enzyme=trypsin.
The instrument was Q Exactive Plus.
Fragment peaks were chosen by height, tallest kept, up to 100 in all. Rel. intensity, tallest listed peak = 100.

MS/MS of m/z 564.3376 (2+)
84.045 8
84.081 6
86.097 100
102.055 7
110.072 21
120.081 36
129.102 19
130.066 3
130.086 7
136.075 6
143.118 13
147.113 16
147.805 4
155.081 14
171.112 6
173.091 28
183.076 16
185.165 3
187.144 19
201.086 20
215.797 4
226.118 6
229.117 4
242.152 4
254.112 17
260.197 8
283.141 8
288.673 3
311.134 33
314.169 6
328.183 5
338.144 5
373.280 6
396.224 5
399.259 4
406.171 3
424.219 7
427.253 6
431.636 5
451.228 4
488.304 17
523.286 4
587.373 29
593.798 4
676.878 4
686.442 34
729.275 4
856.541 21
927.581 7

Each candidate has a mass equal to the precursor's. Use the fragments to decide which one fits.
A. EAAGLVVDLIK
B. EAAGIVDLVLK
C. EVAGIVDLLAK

Answer: A
Matches (b and y ions) = 9 for A, 7 for B and 2 for C.

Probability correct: 99%
Matched peaks: 86.097 = L/I immonium, 686.442 = y6, 311.134 = b4-H2O, 587.373 = y5, 173.091 = a2, 856.541 = y8, 201.086 = b2, 129.102 = y1-H2O, 488.304 = y4, 254.112 = b3-H2O, 183.076 = b2-H2O, 147.113 = y1, 143.118 = internal GL-CO, 84.045 = E-H2O immonium, 260.197 = y2, 927.581 = y9, 424.219 = b5-H2O, 102.055 = a1, 130.086 = y1-NH3, 84.081 = K-NH3 immonium, 373.280 = y3, 171.112 = internal GL, 427.253 = internal LVVD, 314.169 = internal VVD, 328.183 = internal VDL, 523.286 = b6-H2O, 229.117 = internal DL